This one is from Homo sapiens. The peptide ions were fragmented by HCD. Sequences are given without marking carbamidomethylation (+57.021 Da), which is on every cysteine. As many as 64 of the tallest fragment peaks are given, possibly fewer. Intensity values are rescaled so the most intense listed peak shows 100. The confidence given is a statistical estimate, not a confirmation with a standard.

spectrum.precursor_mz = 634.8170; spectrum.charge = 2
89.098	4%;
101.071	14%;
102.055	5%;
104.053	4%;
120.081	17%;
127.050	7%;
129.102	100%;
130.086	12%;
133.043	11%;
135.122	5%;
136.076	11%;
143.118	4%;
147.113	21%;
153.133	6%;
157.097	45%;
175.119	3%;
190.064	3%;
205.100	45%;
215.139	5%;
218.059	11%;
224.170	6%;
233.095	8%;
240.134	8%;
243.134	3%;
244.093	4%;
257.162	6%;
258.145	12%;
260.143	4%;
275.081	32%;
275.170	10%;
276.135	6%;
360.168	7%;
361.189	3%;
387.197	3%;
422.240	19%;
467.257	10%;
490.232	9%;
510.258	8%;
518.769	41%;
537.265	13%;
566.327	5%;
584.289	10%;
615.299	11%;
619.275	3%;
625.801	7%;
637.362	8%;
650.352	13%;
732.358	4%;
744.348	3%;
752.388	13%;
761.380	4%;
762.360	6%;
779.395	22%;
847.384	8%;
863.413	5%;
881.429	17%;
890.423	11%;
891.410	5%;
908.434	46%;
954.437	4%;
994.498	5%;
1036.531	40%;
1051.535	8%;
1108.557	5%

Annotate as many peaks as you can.
129.102 -> y1-H2O+, 908.434 -> y7+, 205.100 -> a2+, 518.769 -> y8++, 1036.531 -> y8+, 779.395 -> y6+, 147.113 -> y1+, 422.240 -> y3+, 120.081 -> immonium F, 101.071 -> immonium Q, 650.352 -> y5+, 537.265 -> y4+, 130.086 -> y1-NH3+, 258.145 -> y2-NH3+, 890.423 -> y7-H2O+, 584.289 -> y9++, 275.170 -> y2+, 490.232 -> b4+, 233.095 -> b2+, 847.384 -> b7+, 510.258 -> y8-NH3++, 625.801 -> parent-H2O++, 257.162 -> y2-H2O+, 276.135 -> int(FQ), 762.360 -> y6-NH3+, 102.055 -> immonium E, 891.410 -> y7-NH3+, 215.139 -> int(EL-CO), 104.053 -> immonium M, 732.358 -> b6+, 260.143 -> int(MK), 761.380 -> y6-H2O+, 243.134 -> int(EL), 619.275 -> b5+, 361.189 -> b3+

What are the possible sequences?
TMKEELDFQK
Match probability: 90%

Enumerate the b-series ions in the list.
b2, b3, b4, b5, b6 and b7.